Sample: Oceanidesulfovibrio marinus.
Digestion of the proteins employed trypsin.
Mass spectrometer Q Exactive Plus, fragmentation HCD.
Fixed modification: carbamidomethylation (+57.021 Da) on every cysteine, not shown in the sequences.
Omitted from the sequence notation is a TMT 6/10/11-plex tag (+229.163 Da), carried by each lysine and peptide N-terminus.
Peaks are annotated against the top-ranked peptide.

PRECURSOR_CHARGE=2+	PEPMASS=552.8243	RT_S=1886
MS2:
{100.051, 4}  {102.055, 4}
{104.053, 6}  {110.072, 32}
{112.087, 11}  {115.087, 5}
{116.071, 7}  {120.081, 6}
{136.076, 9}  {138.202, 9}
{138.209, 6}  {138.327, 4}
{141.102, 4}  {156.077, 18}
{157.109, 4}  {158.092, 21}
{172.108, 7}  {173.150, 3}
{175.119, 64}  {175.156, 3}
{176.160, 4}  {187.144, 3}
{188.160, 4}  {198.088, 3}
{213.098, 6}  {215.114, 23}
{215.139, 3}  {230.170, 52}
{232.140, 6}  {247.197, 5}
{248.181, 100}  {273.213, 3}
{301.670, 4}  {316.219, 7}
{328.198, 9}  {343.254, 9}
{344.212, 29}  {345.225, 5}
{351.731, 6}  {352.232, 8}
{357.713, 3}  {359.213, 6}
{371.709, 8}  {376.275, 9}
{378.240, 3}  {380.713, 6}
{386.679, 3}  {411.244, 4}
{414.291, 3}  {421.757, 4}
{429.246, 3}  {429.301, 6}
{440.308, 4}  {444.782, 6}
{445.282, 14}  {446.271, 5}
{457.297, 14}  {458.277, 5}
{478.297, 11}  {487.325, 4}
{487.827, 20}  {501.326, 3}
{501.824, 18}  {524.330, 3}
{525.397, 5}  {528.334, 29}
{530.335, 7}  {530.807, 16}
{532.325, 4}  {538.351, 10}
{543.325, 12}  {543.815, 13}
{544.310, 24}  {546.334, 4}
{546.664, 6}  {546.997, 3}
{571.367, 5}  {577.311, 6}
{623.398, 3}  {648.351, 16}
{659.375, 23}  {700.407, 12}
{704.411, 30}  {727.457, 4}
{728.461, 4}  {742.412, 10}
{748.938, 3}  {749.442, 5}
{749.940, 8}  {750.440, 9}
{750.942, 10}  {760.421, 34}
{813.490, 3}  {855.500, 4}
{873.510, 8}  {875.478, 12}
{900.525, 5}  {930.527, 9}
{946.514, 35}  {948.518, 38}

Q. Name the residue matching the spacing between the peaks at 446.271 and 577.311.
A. Delta = 131.040; match: methionine (M) (residue mass 131.040).

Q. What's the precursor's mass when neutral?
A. Applying (m/z − 1.00728) × 2 yields 1103.634 Da.

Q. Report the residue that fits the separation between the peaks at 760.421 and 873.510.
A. Gap of 113.089 observed, consistent with residue mass 113.084 for leucine or isoleucine (L/I).

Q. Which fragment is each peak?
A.
Imm-M	104.053
Imm-R-17	112.087
y(1)-18	157.109
y(1)-17	158.092
y(1)	175.119
y(2)-17	215.114
whole tag	230.170
y(2)	232.140
a(1)	316.219
y(3)-17	328.198
b(1)	344.212
y(3)	345.225
y(4)-17	429.246
a(2)	429.301
y(4)	446.271
b(2)	457.297
b(3)	528.334
prec-18^2+	543.815
prec-17^2+	544.310
y(5)	577.311
y(6)	648.351
b(4)	659.375
b(5)-18	742.412
b(5)	760.421
b(6)-18	855.500
b(6)	873.510
b(7)	930.527

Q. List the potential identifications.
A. NLAMTLGR - confident

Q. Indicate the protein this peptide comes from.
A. Glycine--tRNA ligase beta subunit (glyS, A0A6M4X901), residues 616 to 623.

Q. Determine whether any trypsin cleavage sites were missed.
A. None present.

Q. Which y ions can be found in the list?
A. y1, y2, y3, y4, y5 and y6.

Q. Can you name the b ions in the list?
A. b1, b2, b3, b4, b5, b6 and b7.